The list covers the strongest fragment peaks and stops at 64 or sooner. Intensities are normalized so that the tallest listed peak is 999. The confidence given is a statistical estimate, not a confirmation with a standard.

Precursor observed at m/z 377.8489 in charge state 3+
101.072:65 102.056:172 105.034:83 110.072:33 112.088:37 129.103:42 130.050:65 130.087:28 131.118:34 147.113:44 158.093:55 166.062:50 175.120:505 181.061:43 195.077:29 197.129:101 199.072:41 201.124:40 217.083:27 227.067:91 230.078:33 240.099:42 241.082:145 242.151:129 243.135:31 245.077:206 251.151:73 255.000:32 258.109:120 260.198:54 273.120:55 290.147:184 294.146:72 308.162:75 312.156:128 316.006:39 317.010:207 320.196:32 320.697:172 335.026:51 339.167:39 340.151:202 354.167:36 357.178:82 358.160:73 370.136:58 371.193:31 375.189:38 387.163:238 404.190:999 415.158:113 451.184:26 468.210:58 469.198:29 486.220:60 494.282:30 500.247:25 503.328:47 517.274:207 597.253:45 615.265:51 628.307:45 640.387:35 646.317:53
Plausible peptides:
  EDLQELNDR - very strong
Chemical formula: C45H74N14O20
Intensity explained: 65%
Source protein: Prelamin-A/C (LMNA, P02545)
Neutral mass: 1130.525 Da
Stretches of unproven order: E1-D2
Explained peaks: 101.072 is immonium Q | 102.056 is a1 | 112.088 is immonium R-NH3 | 158.093 is y1-NH3 | 175.120 is y1 | 217.083 is a2 | 227.067 is b2-H2O | 230.078 is int ND | 240.099 is int QE-H2O | 242.151 is int LQ | 243.135 is int EL | 245.077 is b2 | 258.109 is int QE | 273.120 is y2-NH3 | 290.147 is y2 | 340.151 is b3-H2O | 357.178 is int DLQ | 358.160 is b3 | 371.193 is int LQE | 387.163 is y3-NH3 | 404.190 is y3 | 468.210 is b4-H2O | 469.198 is b4-NH3 | 486.220 is b4 | 500.247 is y4-NH3 | 517.274 is y4 | 597.253 is b5-H2O | 615.265 is b5 | 628.307 is y5-H2O | 646.317 is y5

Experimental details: In terms of species, the sample is from Homo sapiens. Sample details: material: colorectal tissue, microdissected cells (FFPE); clinical group: adenoma. The peptides come from proteins digested with trypsin. Frag. method: HCD.